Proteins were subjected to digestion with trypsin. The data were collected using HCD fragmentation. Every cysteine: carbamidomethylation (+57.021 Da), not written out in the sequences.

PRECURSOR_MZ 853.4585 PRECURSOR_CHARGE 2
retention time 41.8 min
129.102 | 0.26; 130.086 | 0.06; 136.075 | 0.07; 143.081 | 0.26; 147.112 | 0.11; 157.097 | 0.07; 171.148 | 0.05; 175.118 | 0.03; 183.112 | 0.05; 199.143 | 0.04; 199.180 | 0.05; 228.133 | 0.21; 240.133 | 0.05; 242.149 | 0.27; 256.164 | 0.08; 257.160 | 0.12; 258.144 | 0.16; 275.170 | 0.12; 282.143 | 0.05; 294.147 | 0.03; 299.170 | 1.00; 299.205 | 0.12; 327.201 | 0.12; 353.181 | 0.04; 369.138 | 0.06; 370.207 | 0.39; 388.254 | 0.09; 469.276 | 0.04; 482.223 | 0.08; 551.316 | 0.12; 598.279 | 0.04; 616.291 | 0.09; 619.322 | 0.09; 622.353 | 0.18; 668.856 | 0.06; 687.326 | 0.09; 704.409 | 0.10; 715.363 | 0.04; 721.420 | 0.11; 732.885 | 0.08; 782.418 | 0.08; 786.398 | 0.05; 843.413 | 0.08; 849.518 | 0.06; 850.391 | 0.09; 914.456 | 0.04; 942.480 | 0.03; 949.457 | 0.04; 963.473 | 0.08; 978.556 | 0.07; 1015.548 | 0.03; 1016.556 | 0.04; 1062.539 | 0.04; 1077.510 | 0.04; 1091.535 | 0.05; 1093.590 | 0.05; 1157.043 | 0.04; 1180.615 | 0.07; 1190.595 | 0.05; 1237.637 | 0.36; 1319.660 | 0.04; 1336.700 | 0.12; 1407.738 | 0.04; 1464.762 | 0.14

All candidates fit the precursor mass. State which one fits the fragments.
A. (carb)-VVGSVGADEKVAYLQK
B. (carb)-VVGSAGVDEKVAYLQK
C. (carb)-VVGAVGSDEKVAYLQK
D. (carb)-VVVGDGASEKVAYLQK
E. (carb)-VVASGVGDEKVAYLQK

The answer is (carb)-VVGAVGSDEKVAYLQK, option C.

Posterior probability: 99%
Assignments: 147.112: y1, 275.170: y2, 388.254: y3, 551.316: y4, 622.353: y5, 721.420: y6, 849.518: y7, 978.556: y8, 1093.590: y9, 1180.615: y10, 1237.637: y11, 619.322: y11^2+, 1336.700: y12, 668.856: y12^2+, 1407.738: y13, 1464.762: y14, 732.885: y14^2+, 782.418: y15^2+, 143.081: b1, 242.149: b2, 299.170: b3, 370.207: b4, 469.276: b5, 129.102: y1-18, 130.086: y1-17, 257.160: y2-18, 258.144: y2-17, 157.097: VG internal, 228.133: VGA internal, 299.205: KVA internal, 327.201: VGAV internal, 136.075: Y immonium